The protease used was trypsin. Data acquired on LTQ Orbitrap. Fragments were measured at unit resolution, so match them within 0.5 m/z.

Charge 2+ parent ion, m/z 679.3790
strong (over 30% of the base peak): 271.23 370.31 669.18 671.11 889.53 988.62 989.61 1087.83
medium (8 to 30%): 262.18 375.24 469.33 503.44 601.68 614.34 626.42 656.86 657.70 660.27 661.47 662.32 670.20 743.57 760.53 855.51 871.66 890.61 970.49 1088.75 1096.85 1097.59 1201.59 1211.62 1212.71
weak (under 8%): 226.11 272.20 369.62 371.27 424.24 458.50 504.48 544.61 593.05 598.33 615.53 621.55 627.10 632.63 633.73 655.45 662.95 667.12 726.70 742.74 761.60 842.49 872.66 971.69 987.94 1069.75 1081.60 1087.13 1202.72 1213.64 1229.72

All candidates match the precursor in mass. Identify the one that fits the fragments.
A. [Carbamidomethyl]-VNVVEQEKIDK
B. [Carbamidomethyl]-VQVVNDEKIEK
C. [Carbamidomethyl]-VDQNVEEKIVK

Option A.

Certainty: fairly high, 85%
Fragment matches: 262.18 y2 | 271.23 b2 | 370.31 b3 | 371.27 b3 isotope | 375.24 y3 | 469.33 b4 | 503.44 y4 | 504.48 y4 isotope | 544.61 y9 2+ | 598.33 b5 | 601.68 y10 2+ | 614.34 y5-H2O | 615.53 y5-H2O isotope | 743.57 y6-NH3 | 760.53 y6 | 761.60 y6 isotope | 855.51 b7 | 889.53 y7 | 890.61 y7 isotope | 988.62 y8 | 989.61 y8 isotope | 1069.75 y9-H2O | 1087.83 y9 | 1088.75 y9 isotope | 1201.59 y10 | 1202.72 y10 isotope | 1211.62 b10 | 1212.71 b10 isotope